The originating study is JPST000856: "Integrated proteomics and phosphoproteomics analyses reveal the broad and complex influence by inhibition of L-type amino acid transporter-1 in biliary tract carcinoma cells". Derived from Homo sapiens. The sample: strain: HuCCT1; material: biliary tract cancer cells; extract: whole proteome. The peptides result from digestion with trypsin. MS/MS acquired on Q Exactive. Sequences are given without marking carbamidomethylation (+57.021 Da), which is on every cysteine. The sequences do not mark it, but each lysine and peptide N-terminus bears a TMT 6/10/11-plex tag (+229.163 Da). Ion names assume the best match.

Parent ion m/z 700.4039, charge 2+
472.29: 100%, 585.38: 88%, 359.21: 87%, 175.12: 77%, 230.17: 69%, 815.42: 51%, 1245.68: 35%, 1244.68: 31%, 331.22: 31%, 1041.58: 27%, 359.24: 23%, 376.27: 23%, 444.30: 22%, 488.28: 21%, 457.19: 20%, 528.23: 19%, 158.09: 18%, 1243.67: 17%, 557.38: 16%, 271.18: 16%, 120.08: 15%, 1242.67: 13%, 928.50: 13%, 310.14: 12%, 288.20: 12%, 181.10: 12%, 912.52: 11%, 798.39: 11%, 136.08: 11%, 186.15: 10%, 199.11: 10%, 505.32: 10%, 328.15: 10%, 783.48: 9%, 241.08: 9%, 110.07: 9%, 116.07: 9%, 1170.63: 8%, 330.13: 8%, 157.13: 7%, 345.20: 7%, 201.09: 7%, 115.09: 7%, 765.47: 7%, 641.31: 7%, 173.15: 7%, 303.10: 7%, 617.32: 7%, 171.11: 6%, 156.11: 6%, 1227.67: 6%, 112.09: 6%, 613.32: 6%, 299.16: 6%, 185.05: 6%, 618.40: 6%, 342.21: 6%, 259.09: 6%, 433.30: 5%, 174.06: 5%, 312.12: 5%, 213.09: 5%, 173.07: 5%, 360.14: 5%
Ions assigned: 112.09 (imm(R-NH3)); 158.09 (y1-NH3); 171.11 (internal PT-CO); 175.12 (y1); 181.10 (internal PT-H2O); 199.11 (internal PT); 201.09 (internal EA); 230.17 (whole tag); 241.08 (internal EE-H2O); 259.09 (internal EE); 271.18 (y2-NH3); 288.20 (y2); 310.14 (internal PTE-H2O); 312.12 (internal EEA-H2O); 328.15 (internal PTE); 330.13 (internal EEA); 331.22 (a1); 342.21 (y3-NH3); 359.21 (b1); 359.24 (y3); 360.14 (internal TEE); 444.30 (a2); 457.19 (internal PTEE); 472.29 (b2); 488.28 (y4); 528.23 (internal PTEEA); 557.38 (a3); 585.38 (b3); 617.32 (y5); 641.31 (internal PTEEAL); 765.47 (b5-H2O); 783.48 (b5); 798.39 (y7-NH3); 815.42 (y7); 912.52 (b6); 928.50 (y8)
Putative peptide: ELIPTEEALR
Confidence: 99%
Formula: C59[13C]4H107N14[15N]O20 | Calculated monoisotopic mass: 1398.7921 Da | Precursor mass error: +0.8 ppm | Share of listed intensity explained: 73% | Backbone bonds with an ion: 8 of 9 | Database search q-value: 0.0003 | Observed mass: 1398.793 Da